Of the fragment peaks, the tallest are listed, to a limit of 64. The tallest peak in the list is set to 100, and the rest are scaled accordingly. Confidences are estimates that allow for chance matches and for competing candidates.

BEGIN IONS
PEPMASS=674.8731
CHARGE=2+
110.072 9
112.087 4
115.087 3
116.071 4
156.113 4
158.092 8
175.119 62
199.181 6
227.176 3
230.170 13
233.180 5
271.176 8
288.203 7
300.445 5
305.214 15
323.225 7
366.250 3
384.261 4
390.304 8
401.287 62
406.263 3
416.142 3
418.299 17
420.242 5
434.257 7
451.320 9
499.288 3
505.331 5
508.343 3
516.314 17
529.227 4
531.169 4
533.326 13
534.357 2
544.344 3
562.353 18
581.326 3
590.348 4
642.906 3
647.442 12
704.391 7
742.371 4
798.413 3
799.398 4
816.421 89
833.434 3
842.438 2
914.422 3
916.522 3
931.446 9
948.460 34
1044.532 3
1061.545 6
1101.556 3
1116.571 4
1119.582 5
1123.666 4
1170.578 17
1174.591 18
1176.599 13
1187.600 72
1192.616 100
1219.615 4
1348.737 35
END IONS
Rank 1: [TMTpro]-LDGNQ[Deamidated]DLIR
Match confidence: almost certain
Lower-ranked matches: none in contention
Formula: C51[13C]7H98N14[15N]2O20 | Backbone bonds with an ion: 8 of 8 | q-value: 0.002 | Protein match: Isocitrate dehydrogenase [NADP], mitochondrial (IDH2, P48735) | Taxon: Homo sapiens | Precursor neutral mass: 1347.732 Da | Residues the ladder does not order: none
Interpreted peaks: 816.421 y7; 175.119 y1; 401.287 y3; 1348.737 precursor; 948.460 b6; 562.353 a3; 516.314 y4; 418.299 b1; 305.214 tag ion; 533.326 b2; 931.446 y8; 390.304 a1; 271.176 y2-NH3; 158.092 y1-NH3; 704.391 b4; 288.203 y2; 1061.545 b7; 199.181 int(LI-CO); 505.331 a2; 590.348 b3; 742.371 y6-NH3; 112.087 R-NH3 immonium; 384.261 y3-NH3; 799.398 y7-NH3; 416.142 int(DGNQ[Deamidated]); 914.422 y8-NH3; 227.176 int(LI); 499.288 y4-NH3; 798.413 y7-H2O; 833.434 b5

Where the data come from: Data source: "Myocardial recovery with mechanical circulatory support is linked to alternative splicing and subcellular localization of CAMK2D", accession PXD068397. Origin (species): Homo sapiens. The proteins were cleaved with trypsin. Mass spectrometer: Q Exactive HF-X. Multiply charged fragments may be listed at their singly charged m/z, since the data were charge-deconvoluted.